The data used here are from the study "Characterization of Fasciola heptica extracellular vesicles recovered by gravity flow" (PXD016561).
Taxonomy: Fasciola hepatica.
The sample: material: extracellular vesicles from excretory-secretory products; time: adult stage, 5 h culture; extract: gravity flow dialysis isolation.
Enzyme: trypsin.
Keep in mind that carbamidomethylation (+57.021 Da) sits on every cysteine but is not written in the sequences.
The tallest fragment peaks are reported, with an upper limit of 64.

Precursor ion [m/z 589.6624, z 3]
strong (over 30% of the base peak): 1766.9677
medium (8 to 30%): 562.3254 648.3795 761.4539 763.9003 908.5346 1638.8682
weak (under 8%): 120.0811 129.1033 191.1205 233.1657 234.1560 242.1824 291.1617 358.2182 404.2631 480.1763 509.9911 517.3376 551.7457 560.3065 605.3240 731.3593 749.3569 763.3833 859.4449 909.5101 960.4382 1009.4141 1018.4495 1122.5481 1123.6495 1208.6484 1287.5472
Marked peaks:
  291.16 y3 +GSK
  517.34 y5 +IL
  648.38 y6 +M
  761.45 y7 +I
  908.53 y8 +F
  1123.65 y10 +SK
  562.33 y10^2
  1638.87 y15
  242.18 b2 +KL
  731.36 b7
  859.44 b8 +K
  560.31 b10^2 +FI
  129.10 y1-H2O
  1766.97 prec
  120.08 F immonium
Best hit: KLGTDESKFIMILGSK
Reliability: secure, 99%
Formula: C79H135N19O24S
Mass error: +0.3 ppm
Intensity explained: 72%
Backbone bonds with an ion: 9 of 15
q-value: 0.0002
Species: Fasciola hepatica
Observed mass: 1765.965 Da